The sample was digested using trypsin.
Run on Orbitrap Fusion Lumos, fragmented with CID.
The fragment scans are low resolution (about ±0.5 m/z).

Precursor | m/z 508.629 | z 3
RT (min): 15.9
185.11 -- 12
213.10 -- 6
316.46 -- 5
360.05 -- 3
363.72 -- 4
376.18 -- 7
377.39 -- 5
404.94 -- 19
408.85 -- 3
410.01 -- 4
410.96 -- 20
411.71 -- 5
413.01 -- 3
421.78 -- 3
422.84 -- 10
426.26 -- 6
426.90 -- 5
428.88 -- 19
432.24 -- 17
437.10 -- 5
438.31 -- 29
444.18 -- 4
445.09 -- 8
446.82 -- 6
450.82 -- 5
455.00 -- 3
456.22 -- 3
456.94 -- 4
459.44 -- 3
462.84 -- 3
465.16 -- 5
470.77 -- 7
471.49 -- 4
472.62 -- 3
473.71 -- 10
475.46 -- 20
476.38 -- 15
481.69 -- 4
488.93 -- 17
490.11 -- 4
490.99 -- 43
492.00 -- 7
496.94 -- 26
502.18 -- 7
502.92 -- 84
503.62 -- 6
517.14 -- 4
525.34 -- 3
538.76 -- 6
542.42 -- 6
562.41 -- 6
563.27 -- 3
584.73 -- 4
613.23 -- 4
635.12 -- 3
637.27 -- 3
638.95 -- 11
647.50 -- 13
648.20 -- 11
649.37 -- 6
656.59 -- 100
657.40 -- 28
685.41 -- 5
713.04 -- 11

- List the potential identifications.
  VLSTVHTHSSVK(tmt) (99%)

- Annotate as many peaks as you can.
  185.11 → a2
213.10 → b2
376.18 → y1
438.31 → b8²⁺ or y10³⁺
475.46 → y2
502.92 → parent-H2O³⁺
637.27 → b6
647.50 → y10-H2O²⁺
656.59 → y10²⁺
713.04 → y11²⁺

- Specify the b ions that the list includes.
  b2 and b6.

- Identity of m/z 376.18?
  mz=376.18; ion=y1; description=the last residue (K), charge 1+

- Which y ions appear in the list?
  y1, y2, y10 and y11.

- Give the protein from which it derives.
  Aminoacyl tRNA synthase complex-interacting multifunctional protein 2 (AIMP2, Q13155), residues 148 to 159.